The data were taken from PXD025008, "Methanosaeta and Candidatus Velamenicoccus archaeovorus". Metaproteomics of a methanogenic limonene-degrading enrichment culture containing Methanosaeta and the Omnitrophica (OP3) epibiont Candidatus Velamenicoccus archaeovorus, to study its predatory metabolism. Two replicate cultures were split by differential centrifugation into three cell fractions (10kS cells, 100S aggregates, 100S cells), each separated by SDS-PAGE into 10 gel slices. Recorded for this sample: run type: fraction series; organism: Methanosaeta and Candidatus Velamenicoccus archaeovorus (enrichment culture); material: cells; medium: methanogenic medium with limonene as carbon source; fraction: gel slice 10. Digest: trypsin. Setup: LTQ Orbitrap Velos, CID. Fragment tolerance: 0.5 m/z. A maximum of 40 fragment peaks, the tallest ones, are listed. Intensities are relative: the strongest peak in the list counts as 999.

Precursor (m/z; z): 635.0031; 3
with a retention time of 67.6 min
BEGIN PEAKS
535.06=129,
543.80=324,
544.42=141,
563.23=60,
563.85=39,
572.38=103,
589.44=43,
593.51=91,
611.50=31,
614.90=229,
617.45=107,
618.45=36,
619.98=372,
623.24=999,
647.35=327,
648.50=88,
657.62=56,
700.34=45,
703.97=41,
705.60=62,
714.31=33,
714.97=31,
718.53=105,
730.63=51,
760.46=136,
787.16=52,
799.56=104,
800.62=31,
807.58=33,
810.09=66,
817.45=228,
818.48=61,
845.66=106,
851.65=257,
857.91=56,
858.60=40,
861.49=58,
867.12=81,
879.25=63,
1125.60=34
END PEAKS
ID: VATGFLEVPQTIGQEWK
Reliability: 99%
Modified residues: none; Elemental formula: C88H135N21O26; Calculated mass: 1901.9887 Da; Precursor neutral mass: 1901.987 Da; Cleavage: one end was not made by the enzyme; Residues whose order the peaks leave open: V1-A2, T3-L6, P9-Q10, G13-K17
Matched peaks: 647.35: y5; 760.46: y6 +I; 861.49: y7 +T; 543.80: y9(2+) +PQ; 593.51: y10(2+) +V; 867.12: y15(2+); 589.44: b6; 718.53: b7 +E; 817.45: b8 +V; 535.06: y9-H2O(2+); 700.34: b7-H2O; 799.56: b8-H2O; 1125.60: b11-H2O; 619.98: b12-H2O(2+); 572.38: b11(2+) or y4-H2O; 648.50: y5+i; 800.62: b8-H2O+i; 818.48: b8+i